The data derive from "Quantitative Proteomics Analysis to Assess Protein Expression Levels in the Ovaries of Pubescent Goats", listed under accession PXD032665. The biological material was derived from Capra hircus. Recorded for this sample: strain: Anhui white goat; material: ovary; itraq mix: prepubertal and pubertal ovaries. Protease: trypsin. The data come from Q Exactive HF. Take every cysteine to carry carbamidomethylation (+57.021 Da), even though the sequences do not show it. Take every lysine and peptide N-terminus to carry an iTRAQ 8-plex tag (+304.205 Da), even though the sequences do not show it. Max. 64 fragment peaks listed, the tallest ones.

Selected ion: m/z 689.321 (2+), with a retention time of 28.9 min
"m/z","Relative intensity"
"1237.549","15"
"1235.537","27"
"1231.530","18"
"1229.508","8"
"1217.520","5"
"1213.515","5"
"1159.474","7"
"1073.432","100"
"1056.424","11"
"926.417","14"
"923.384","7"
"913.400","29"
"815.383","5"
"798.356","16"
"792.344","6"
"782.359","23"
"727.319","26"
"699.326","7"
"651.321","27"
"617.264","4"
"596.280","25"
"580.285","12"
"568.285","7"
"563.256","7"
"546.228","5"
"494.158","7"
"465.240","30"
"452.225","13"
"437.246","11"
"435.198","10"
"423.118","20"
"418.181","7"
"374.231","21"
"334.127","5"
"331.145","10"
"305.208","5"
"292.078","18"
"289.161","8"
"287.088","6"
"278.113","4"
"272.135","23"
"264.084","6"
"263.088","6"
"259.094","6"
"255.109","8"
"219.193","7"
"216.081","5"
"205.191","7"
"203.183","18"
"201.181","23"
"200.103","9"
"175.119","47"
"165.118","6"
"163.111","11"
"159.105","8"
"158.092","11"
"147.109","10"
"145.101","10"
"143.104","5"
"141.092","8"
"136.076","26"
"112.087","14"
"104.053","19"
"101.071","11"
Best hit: CMMAQYNR
Confidence in the match: 0.99
Next best: nothing close
Neutral mass: 1376.627 Da
Peak assignments: 101.07 (imm(Q)), 104.05 (imm(M)), 112.09 (imm(R-NH3)), 136.08 (imm(Y)), 158.09 (y(1)-NH3), 175.12 (y(1)), 200.10 (internal AQ), 263.09 (internal MM), 272.14 (y(2)-NH3), 278.11 (internal YN), 289.16 (y(2)), 331.15 (internal MAQ), 334.13 (internal MMA), 435.20 (y(3)-NH3), 437.25 (a(1)), 452.23 (y(3)), 465.24 (b(1)), 563.26 (y(4)-NH3), 568.29 (a(2)), 580.29 (y(4)), 596.28 (b(2)), 651.32 (y(5)), 699.33 (a(3)), 727.32 (b(3)), 782.36 (y(6)), 798.36 (b(4)), 913.40 (y(7)), 926.42 (b(5))